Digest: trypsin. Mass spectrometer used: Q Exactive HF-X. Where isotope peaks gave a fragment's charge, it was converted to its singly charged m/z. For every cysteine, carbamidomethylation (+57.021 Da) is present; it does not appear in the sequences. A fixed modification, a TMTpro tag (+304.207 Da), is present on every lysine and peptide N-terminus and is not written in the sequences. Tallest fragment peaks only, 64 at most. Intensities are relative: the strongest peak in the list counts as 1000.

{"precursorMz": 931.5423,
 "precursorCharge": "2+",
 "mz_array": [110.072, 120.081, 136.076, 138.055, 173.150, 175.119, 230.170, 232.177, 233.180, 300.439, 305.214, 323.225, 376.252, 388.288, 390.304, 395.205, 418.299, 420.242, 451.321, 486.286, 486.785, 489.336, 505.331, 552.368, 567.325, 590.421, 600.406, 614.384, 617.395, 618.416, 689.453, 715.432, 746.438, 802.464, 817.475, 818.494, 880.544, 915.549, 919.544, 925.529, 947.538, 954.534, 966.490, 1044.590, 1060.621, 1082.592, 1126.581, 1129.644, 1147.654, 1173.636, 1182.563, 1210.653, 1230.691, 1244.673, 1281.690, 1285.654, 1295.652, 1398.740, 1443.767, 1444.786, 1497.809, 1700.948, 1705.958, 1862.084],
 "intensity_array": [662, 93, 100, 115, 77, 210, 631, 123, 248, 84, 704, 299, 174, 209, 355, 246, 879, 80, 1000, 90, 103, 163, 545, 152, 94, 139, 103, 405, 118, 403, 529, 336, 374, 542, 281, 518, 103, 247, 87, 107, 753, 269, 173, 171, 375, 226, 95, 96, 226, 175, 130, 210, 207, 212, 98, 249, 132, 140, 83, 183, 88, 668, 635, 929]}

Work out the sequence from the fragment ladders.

For precursor m/z 931.5423 and charge 2+: neutral mass 1861.070 Da.

y series, read from the C-terminus, beginning at water plus a proton (19.018):
y1 451.321: +432.303 = K(+304.21)
y2 614.384: +163.063 = Y
y3 715.432: +101.048 = T
y4 802.464: +87.032 = S
y5 915.549: +113.085 = L/I
y6 1044.590: +129.041 = E
y7 1173.636: +129.046 = E
y8 1244.673: +71.037 = A
y10 1444.786: +200.113 = tentatively L/I + S, or T + V, order unknown
Delta (MH+ - last y): 417.29 = L/I with the terminal +304.21

From the N-terminus, the b series, with one proton (1.007) as its origin:
b1 418.299: +417.292 = L/I with the terminal +304.21
b2 505.331: +87.032 = S
b3 618.416: +113.085 = L/I
b4 689.453: +71.037 = A
b5 818.494: +129.041 = E
b6 947.538: +129.044 = E
b7 1060.621: +113.083 = L/I
b8 1147.654: +87.033 = S
The gap from the last b ion to the whole peptide (MH+, less water) is 696.41, which corresponds to a stretch that the mass alone does not identify

We match the spectrum to LSLAEELSTYK, calculated mass 1861.069 Da. Telling L from I takes more than these masses.

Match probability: 99%
Labelled peaks:
m/z 136.076: imm. Y
m/z 305.214: cleaved tag
m/z 390.304: a1
m/z 418.299: b1
m/z 451.321: y1
m/z 505.331: b2
m/z 590.421: a3
m/z 600.406: b3-H2O
m/z 614.384: y2
m/z 618.416: b3
m/z 689.453: b4
m/z 715.432: y3
m/z 802.464: y4
m/z 818.494: b5
m/z 915.549: y5
m/z 919.544: a6
m/z 947.538: b6
m/z 1044.590: y6
m/z 1060.621: b7
m/z 1129.644: b8-H2O
m/z 1147.654: b8
m/z 1173.636: y7
m/z 1230.691: b9-H2O
m/z 1244.673: y8
m/z 1444.786: y10
m/z 1862.084: p